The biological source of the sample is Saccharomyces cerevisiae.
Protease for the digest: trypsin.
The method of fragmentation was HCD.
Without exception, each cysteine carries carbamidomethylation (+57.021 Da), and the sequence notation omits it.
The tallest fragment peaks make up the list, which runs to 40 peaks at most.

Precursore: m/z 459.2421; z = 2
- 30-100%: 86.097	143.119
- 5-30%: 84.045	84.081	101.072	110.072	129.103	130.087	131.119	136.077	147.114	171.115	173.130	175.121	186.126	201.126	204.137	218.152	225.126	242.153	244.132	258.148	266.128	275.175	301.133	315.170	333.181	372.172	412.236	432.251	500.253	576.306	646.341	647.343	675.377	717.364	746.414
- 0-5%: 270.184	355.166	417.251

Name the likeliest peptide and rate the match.
SLNDALER
How sure: 0.90
Other candidates: none close

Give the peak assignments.
- imm(L/I), 86.097
- a2, 173.130
- y1, 175.121
- y6, 717.364
- b3, 315.170
- b2, 201.126
- imm(E-H2O), 84.045
- y3, 417.251

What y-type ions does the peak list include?
y1, y3 and y6.

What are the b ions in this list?
b2 and b3.

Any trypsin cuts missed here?
Zero.